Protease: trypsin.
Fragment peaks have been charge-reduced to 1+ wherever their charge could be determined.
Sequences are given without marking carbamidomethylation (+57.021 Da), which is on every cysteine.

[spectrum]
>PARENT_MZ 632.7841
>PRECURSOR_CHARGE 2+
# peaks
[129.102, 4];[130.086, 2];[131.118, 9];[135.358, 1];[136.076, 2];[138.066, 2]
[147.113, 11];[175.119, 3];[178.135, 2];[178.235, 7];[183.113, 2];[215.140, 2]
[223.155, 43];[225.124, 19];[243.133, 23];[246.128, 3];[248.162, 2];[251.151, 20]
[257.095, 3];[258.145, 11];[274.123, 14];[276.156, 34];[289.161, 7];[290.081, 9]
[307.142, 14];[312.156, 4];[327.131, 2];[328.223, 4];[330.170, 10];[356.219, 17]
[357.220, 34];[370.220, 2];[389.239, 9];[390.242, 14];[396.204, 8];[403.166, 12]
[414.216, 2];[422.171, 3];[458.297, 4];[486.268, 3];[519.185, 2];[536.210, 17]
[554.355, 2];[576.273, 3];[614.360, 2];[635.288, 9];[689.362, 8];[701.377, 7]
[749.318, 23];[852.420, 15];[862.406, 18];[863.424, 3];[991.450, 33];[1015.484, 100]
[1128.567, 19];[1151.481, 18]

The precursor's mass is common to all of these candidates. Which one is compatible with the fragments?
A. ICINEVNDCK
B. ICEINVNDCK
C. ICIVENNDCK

ICEINVNDCK, labeled B.

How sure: 99%
Annotated peaks:
147.113 y_1
307.142 y_2
422.171 y_3
536.210 y_4
635.288 y_5
749.318 y_6
862.406 y_7
991.450 y_8
1151.481 y_9
274.123 b_2
403.166 b_3
129.102 y_1-H2O
130.086 y_1-NH3
519.185 y_4-NH3
246.128 a_2